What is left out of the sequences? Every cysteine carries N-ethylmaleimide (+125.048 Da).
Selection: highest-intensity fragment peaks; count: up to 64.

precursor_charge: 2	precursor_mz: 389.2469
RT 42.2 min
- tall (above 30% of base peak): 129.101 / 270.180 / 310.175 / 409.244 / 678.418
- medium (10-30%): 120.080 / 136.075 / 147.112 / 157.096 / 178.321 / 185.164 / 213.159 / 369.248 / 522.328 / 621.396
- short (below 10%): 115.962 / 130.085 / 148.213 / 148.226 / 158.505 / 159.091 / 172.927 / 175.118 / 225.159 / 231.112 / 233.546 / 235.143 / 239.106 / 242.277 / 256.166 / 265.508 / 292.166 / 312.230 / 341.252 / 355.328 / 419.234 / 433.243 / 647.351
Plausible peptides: {"VGVIVYK": 0.99}
Theoretical neutral mass: 776.4796 Da | Precursor mass error: -0.5 ppm | Explained intensity: 80% | Bond coverage: 6 of 6 | Observed mass: 776.479 Da | Termini: one end was not made by the enzyme | Stretches of unproven order: none
Fragment annotation: 129.101 a2, 130.085 y1-NH3, 136.075 imm(Y), 147.112 y1, 157.096 b2, 185.164 VI-CO internal, 213.159 VI internal, 256.166 b3, 270.180 GVI internal, 292.166 y2-H2O, 310.175 y2, 312.230 VIV internal, 341.252 a4, 369.248 b4, 409.244 y3, 522.328 y4, 621.396 y5, 678.418 y6

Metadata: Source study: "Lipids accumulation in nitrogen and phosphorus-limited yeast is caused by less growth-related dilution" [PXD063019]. Species in the dataset: Yarrowia lipolytica and Rhodotorula toruloides. Recorded for this sample: strain: IFO0880; material: cells; method: label-free data-dependent acquisition, Orbitrap Fusion Lumos. Digest: trypsin. Peptides were fragmented with HCD.